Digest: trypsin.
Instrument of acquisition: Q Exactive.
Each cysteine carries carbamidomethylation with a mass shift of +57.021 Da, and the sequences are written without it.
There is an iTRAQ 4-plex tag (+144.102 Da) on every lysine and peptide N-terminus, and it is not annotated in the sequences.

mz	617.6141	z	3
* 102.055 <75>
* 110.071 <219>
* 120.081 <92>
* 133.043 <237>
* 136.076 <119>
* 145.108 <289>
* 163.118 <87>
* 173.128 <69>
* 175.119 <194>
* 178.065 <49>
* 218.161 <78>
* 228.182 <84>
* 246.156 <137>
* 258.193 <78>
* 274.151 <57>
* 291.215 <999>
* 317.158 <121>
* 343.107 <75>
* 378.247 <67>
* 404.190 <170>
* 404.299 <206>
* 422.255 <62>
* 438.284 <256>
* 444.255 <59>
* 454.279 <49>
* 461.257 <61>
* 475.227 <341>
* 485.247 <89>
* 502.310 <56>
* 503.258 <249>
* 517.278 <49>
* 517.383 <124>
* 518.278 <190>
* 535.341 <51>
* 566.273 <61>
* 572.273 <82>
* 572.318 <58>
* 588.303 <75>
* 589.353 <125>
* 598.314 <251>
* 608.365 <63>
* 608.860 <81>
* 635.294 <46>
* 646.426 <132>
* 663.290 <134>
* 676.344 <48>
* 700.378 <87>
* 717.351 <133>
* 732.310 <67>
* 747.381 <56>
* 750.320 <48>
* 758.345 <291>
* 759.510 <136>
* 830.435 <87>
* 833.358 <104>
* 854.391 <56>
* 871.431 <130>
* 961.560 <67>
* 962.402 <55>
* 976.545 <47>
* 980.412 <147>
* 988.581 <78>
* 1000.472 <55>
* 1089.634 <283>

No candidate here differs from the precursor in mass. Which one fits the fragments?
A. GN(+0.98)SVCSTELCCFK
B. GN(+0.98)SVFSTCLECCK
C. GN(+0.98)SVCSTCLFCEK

A fits best. Matched b and y ions: 12 for A, 4 for B and 7 for C.

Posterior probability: 0.98
Assigned peaks:
y1 291.215
y2 438.284
y3 598.314
y4 758.345
y5 871.431
y6 1000.472
b2 317.158
b3 404.190
b4 503.258
b5 663.290
b6 750.320
b8 980.412
b4-H2O 485.247
b6-H2O 732.310
b7-H2O 833.358
b8-H2O 962.402
a5 635.294
immonium E 102.055
immonium F 120.081
immonium C(cam) 133.043
tag ion 145.108